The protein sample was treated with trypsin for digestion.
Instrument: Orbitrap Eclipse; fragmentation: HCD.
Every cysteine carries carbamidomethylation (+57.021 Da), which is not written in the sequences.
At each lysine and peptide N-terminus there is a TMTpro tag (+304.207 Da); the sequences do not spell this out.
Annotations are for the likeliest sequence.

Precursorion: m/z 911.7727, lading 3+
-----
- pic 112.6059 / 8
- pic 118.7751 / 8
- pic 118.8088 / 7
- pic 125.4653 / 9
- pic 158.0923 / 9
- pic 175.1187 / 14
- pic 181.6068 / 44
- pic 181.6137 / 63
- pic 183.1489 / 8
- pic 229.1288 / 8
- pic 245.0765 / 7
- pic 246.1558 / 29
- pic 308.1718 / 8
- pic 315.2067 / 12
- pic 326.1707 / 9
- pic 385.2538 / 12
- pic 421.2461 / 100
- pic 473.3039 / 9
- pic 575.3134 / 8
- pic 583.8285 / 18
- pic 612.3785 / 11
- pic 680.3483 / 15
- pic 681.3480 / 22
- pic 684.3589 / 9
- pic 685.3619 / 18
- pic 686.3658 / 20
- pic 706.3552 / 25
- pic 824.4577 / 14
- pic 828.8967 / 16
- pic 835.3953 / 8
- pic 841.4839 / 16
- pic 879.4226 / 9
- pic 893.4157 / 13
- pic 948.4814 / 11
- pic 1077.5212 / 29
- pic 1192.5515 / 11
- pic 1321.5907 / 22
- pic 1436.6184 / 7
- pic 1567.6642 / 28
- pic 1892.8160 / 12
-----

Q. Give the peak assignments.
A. 158.0923 y1-NH3+; 175.1187 y1+; 229.1288 y2-NH3+; 245.0765 int. DE; 246.1558 y2+; 315.2067 b3++; 326.1707 int. DPI; 421.2461 b5++; 473.3039 b2+; 575.3134 y5+; 583.8285 b8++; 612.3785 b3-NH3+; 706.3552 y6+; 824.4577 b5-NH3+; 828.8967 b12++; 835.3953 y7+; 841.4839 b5+; 893.4157 b13++; 948.4814 y8+; 1077.5212 y9+; 1192.5515 y10+; 1321.5907 y11+; 1436.6184 y12+; 1567.6642 y13+; 1892.8160 y16+

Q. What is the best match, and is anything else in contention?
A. PARPDPIDMDEDELEMLSEAR [secure, 99%]